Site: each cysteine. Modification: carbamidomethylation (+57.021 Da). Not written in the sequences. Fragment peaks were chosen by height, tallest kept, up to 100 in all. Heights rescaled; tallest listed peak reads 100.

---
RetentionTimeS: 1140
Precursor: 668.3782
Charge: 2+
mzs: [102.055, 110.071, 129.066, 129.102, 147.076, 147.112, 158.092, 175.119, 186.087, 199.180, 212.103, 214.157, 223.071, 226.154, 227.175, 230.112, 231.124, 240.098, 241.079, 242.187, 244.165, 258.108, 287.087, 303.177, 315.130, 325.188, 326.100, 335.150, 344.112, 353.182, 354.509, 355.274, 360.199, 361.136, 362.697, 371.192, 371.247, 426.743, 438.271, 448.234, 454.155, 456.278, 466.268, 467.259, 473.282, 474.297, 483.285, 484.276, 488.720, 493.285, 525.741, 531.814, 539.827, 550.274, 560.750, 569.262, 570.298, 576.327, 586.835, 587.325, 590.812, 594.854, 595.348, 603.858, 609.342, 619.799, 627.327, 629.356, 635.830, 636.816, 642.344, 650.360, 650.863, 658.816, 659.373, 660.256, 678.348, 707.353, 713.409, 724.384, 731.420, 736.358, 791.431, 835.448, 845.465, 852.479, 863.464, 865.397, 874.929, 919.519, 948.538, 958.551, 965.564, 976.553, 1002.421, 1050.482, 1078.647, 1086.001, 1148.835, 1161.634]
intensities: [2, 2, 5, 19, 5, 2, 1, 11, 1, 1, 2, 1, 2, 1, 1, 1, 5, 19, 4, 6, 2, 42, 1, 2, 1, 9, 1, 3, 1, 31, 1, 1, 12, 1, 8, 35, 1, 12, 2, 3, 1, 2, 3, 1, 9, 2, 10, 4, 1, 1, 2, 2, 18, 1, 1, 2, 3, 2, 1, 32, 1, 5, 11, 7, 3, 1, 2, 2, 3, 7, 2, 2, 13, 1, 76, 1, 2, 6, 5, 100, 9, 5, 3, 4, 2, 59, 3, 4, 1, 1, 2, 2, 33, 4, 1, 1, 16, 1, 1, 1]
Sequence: EQLLKHNIGQR
Estimated confidence: secure, 99%
Mods: none
Chemical formula: C57H98N20O17
Precursor error: -0.0 ppm
Intensity explained: 79%
Precursor neutral mass: 1334.742 Da
Fragment matches: a1 102.055, imm H 110.071, y1-17 158.092, y1 175.119, int. GQ 186.087, int. LL-28 199.180, int. LL 227.175, a2 230.112, b2-18 240.098, b2-17 241.079, int. LK 242.187, b2 258.108, y2 303.177, b3-18 353.182, y3 360.199, y6^2+ 362.697, b3 371.192, y7^2+ 426.743, a4 456.278, b4-18 466.268, y4 473.282, y8^2+ 483.285, b4 484.276, int. LKHN 493.285, y9^2+ 539.827, y5-17 570.298, y5 587.325, b5-17 595.348, y10^2+ 603.858, precursor-18^2+ 659.373, y6-17 707.353, y6 724.384, b6-18 731.420, y7-17 835.448, b7-18 845.465, y7 852.479, y8-17 948.538, b8-18 958.551, y8 965.564, b8 976.553, y9 1078.647, b10 1161.634

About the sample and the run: Recorded for this sample: run type: standard. The method of fragmentation was HCD. Sample: chemically synthesised peptides.